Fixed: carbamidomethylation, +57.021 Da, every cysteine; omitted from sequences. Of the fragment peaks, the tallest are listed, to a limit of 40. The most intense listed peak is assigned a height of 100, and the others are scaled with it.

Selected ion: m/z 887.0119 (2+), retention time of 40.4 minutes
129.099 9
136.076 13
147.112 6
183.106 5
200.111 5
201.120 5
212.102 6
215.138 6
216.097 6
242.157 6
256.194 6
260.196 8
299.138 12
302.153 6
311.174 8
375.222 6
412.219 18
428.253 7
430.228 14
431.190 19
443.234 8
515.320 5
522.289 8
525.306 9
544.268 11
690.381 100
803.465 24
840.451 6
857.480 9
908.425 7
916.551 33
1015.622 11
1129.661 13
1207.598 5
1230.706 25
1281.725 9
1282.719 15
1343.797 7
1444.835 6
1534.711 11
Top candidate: LSQTLTNVIIPAFDIK [high, 99%]
Modifications: none | Error: +0.5 ppm | Matched intensity: 70% | Backbone bonds with an ion: 13 of 15 | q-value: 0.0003 | Observed mass: 1772.009 Da | Order not fixed by the main ion series: L1-S2, P11-A12
Marked peaks: 147.112 [y1], 260.196 [y2], 375.222 [y3], 522.289 [y4], 690.381 [y6], 803.465 [y7], 916.551 [y8], 1015.622 [y9], 1129.661 [y10], 1230.706 [y11], 1343.797 [y12], 1444.835 [y13], 201.120 [b2], 430.228 [b4], 857.480 [b8], 311.174 [b3-H2O], 412.219 [b4-H2O], 525.306 [b5-H2O], 840.451 [b8-NH3], 215.138 [TL internal], 216.097 [SQ internal], 431.190 [PAFD internal]

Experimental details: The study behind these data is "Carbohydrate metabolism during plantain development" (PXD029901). Organism of origin: Musa AAB Group. Fruit pulp proteomes of two plantain banana cultivars were followed from bunch emergence to maturity to study starch and sugar synthesis and breakdown. Five plants per cultivar were sampled repeatedly, one fruit per plant, at successive weeks after bunch emergence (6 to 12 weeks analysed by proteomics), combined with metabolite quantification and flux modelling. Experimental condition: material: fruit pulp; extract: phenol extraction, ammonium acetate precipitation, tryptic digest. Protein digestion was performed with trypsin. Spectra were acquired on Q Exactive.